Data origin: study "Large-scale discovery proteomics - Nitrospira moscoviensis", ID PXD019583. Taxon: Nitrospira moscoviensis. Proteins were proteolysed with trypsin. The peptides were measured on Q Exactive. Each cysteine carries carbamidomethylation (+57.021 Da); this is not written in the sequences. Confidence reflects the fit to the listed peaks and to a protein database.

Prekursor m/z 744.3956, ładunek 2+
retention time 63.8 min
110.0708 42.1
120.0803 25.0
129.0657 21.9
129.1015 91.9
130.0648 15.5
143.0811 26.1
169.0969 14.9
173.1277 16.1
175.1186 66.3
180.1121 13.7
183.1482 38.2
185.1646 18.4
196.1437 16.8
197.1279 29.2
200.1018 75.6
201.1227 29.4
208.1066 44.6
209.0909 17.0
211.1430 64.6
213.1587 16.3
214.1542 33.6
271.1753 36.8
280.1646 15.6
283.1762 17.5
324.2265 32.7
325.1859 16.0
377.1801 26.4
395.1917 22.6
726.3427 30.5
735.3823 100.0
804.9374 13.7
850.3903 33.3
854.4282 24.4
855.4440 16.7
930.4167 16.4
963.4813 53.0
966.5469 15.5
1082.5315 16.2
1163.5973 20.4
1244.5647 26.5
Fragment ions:
- y1, 175.1186
- y7, 735.3823
- y9, 963.4813
- y11, 1163.5973
- b3, 325.1859
- b2-H2O, 208.1066
- b2-NH3, 209.0909
- b4-NH3, 395.1917
Proposed sequence: QPVSILDTGATVMR
Probability correct: 0.90
PTMs: none; Elemental formula: C63H110N18O21S; Calculated monoisotopic mass: 1486.7814 Da; Precursor mass error: -3.2 ppm; Explained intensity: 27%; Measured neutral mass: 1486.777 Da; Order not fixed by the main ion series: Q1-V3, S4-I5, L6-D7, T8-M13